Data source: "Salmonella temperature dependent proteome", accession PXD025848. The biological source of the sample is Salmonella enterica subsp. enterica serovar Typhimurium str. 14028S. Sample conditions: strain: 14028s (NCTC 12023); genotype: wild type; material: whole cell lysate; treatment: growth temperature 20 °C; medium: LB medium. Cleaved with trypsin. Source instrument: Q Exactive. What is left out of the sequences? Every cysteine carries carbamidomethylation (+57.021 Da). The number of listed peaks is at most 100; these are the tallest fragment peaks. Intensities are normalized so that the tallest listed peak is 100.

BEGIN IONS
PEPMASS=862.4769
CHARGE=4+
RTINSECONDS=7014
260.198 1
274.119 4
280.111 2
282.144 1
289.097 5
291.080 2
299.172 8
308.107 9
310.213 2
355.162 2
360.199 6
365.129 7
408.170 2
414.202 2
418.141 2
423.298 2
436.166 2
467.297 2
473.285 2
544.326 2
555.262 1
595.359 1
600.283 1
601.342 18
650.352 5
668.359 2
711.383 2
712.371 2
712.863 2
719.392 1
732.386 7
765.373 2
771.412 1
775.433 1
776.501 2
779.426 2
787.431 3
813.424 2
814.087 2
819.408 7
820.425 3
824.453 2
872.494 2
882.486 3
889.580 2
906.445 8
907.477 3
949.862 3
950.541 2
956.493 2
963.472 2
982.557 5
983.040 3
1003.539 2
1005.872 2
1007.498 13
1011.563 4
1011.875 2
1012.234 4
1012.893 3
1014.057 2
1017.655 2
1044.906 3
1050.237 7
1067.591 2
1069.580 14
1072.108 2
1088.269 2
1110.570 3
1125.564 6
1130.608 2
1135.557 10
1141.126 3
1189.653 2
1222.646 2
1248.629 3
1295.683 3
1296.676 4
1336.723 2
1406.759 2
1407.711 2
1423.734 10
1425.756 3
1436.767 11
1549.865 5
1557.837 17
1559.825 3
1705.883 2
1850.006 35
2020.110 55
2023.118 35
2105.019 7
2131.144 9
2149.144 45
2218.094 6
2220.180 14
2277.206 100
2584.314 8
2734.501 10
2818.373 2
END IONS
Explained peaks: 282.14 (b3-NH3), 299.17 (b3), 310.21 (internal PVL), 355.16 (internal PEQ), 360.20 (y4), 414.20 (b4), 423.30 (internal PVLI), 467.30 (internal PLAGK), 473.29 (y5), 544.33 (y6), 600.28 (b5), 601.34 (y7), 712.37 (b12++), 732.39 (y8), 779.43 (y16++), 819.41 (y9), 906.45 (y10), 949.86 (y28+++), 956.49 (b8), 1007.50 (y11), 1011.88 (y29+++), 1050.24 (y30+++), 1067.59 (y22-H2O++), 1069.58 (b9), 1135.56 (y12), 1141.13 (y23++), 1189.65 (y24++), 1248.63 (y13), 1295.68 (b11), 1296.68 (b11 isotope), 1423.73 (b12), 1557.84 (y16), 2734.50 (y27)
Putative peptide: NAIDWLSRLPEQPLAGKPVLIQTSSMGAIGGAR
Match confidence: 90%
Precursor error: +8.1 ppm
Cleavages seen: 20 of 32
Order not fixed by the main ion series: N1-I3, S7-R8, P13-K17, P18-L20, G30-R33